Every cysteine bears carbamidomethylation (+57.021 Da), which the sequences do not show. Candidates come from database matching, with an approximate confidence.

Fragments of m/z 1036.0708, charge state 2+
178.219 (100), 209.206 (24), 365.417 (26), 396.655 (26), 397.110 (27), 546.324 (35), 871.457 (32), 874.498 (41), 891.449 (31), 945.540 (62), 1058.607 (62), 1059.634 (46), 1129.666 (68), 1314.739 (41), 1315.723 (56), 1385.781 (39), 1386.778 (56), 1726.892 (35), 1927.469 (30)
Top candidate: SKLEDIANAALAASAVTQVAK (90%)
PTMs: none
Calculated mass: 2070.1321 Da
Precursor error: -2.4 ppm
Backbone bonds with an ion: 8 of 20
Source protein: Sec1 family domain-containing protein 1 (SCFD1, Q8WVM8)
Location: 125-145
Order taken from the database: S1-I6, A13-V16, T17-K21
Annotation: 546.324 y5; 874.498 y9; 945.540 y10; 1058.607 y11; 1129.666 y12; 1314.739 y14; 1385.781 y15; 871.457 b8; 1386.778 y15 13C

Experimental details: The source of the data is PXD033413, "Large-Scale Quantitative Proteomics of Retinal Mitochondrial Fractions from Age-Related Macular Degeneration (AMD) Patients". The sample was taken from Homo sapiens. Recorded for this sample: material: retinal pigment epithelium, organelle-enriched fraction; clinical group: early AMD (Minnesota Grading System stage 2). enzyme=trypsin. Instrument = Orbitrap Fusion Lumos.